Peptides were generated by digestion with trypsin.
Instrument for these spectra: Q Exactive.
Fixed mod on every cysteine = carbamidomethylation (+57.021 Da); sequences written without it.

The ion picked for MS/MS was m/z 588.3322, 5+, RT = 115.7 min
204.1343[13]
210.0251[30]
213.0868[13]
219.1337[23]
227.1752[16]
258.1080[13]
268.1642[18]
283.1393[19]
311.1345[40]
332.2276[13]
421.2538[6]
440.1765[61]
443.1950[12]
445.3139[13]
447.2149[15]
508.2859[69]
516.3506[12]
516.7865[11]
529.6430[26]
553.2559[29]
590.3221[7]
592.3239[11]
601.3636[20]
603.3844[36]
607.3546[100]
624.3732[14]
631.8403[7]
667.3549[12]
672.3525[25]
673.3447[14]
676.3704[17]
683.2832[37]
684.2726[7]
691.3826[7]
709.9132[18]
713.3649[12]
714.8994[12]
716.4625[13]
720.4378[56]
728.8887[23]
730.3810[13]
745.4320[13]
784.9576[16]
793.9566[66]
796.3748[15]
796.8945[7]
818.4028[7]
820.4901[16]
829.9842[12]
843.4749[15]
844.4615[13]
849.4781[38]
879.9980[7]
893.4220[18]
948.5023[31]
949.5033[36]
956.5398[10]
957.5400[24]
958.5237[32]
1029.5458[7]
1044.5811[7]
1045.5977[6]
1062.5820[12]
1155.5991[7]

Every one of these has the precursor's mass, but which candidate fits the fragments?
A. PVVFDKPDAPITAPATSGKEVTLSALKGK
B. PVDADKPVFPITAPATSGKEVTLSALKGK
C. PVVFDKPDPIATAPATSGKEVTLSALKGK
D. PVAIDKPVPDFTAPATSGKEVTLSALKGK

Option D. For the b and y ions, the match counts are 13 for A, 13 for B, 13 for C and 17 for D.

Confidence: 99%
Fragment annotation:
ion	m/z
y2	204.1343
b3	268.1642
y3	332.2276
y4	445.3139
y5	516.3506
b10^2+	516.7865
y16^3+	529.6430
b11^2+	590.3221
y6	603.3844
b6-NH3	607.3546
b6	624.3732
b12-H2O^2+	631.8403
b13-H2O^2+	667.3549
b13^2+	676.3704
y14^2+	709.9132
y7	716.4625
y15^2+	745.4320
y16-H2O^2+	784.9576
y16^2+	793.9566
b8	820.4901
y18^2+	879.9980